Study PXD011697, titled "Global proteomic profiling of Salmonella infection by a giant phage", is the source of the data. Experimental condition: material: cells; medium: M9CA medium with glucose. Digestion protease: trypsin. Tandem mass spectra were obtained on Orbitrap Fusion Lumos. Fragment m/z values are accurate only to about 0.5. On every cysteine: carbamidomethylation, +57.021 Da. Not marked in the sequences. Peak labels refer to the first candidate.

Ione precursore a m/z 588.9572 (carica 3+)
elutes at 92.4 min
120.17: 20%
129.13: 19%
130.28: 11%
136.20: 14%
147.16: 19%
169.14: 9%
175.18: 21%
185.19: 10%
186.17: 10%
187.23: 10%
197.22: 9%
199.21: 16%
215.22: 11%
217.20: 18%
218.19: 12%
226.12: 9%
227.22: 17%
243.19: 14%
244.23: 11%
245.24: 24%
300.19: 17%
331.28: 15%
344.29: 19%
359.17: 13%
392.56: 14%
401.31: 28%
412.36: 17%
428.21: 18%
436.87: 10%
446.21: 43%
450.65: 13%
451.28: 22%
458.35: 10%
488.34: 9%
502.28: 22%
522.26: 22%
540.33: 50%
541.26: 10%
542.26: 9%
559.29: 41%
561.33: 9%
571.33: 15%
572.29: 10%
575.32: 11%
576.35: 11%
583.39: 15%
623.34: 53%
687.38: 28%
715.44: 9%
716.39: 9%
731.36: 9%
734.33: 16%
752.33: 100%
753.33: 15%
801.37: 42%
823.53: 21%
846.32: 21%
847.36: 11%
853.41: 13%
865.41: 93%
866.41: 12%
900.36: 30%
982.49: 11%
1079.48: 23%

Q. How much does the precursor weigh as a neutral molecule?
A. Using (m/z − 1.00728) × 3, the mass is 1763.850 Da.

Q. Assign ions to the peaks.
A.
Imm-F	120.17
y1	175.18
y3++	226.12
b3-H2O	428.21
b3	446.21
b7++	450.65
y3	451.28
y4	522.26
b4	559.29
y5	623.34
b5	687.38
b12++	731.36
y6-H2O	734.33
y6	752.33
y6 iso1	753.33
b6	801.37
y7	865.41
y7 iso1	866.41
b7	900.36

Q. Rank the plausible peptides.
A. (ac)-M(ox)QQLQNVIETAFER
Est. probability: 99%
Competing matches: none

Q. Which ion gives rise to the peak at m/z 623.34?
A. m/z 623.34 is identified as y5, representing the last 5 residues (TAFER), charge 1+.

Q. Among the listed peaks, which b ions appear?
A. b3, b4, b5, b6, b7 and b12.

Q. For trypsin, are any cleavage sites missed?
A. No missed sites.